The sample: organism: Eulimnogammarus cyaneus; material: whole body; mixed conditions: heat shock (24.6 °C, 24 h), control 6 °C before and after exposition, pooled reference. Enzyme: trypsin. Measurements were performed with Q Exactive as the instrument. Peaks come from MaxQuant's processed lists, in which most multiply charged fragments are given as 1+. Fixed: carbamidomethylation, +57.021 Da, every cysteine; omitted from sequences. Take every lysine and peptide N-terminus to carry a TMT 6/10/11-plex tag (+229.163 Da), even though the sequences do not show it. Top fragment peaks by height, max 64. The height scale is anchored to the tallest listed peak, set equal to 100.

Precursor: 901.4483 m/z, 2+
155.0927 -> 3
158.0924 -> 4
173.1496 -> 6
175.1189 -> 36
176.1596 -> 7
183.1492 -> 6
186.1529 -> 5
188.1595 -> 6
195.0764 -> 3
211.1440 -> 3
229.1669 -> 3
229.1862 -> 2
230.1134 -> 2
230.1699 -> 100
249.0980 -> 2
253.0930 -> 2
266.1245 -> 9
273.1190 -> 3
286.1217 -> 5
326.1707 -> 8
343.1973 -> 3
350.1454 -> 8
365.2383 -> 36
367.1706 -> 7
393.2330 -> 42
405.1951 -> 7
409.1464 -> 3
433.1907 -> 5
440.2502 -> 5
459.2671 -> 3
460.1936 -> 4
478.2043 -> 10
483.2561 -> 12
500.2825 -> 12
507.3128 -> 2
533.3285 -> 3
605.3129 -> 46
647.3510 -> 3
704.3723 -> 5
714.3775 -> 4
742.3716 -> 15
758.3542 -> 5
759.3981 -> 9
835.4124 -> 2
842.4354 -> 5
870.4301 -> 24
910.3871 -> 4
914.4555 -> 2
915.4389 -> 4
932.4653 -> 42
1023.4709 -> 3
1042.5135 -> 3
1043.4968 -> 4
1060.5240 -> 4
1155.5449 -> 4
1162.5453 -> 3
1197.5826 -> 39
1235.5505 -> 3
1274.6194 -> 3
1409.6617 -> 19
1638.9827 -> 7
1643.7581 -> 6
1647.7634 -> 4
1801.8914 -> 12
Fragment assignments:
175.12,y1
500.28,y4
647.35,y5
704.37,y6
835.41,y7
932.47,y8
1060.52,y9
1197.58,y10
1409.66,y12
393.23,b1
605.31,b3
742.37,b4
870.43,b5
1155.54,b8
158.09,y1-NH3
273.12,y2-NH3
483.26,y4-NH3
914.46,y8-H2O
915.44,y8-NH3
1042.51,y9-H2O
1043.50,y9-NH3
365.24,a1
714.38,a4
842.44,a5
1801.89,p
183.15,PL-CO internal
211.14,PL internal
253.09,DH internal
266.12,HQ internal
286.12,PMG internal
326.17,PLD internal
350.15,PDH internal
433.19,PMGF internal
478.20,PDHQ internal
230.17,tag ion
Ranking:
- YPDHQPMGFPLDR (near certain)
PTMs: only the fixed ones
Chemical formula: C79[13C]4H121N20[15N]O22S
Monoisotopic mass: 1800.8820 Da
Share of listed intensity explained: 82%
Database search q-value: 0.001
Observed mass: 1800.882 Da
Order not fixed by the main ion series: P2-D3, P10-D12